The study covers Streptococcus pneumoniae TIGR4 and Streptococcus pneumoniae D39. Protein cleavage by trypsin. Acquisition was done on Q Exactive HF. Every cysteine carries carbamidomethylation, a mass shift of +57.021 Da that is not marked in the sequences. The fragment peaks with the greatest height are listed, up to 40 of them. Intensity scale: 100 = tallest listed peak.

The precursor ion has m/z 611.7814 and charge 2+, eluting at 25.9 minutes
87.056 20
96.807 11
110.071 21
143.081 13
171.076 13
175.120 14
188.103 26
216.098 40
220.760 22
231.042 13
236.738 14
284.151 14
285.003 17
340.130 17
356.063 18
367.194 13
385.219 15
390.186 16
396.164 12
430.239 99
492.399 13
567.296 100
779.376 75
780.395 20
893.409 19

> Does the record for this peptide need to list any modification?
None.

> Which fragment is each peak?
87.056: a1, 110.071: imm(H), 175.120: y1, 188.103: a2, 216.098: b2, 284.151: y5²⁺, 390.186: y7²⁺, 430.239: y4, 567.296: y5, 779.376: y7, 893.409: y8

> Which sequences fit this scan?
NTNNPDHPGTR
ID confidence: firm, 99%

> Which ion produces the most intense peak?
You are looking at y5 at m/z 567.296, which corresponds to the last 5 residues (HPGTR), charge 1+.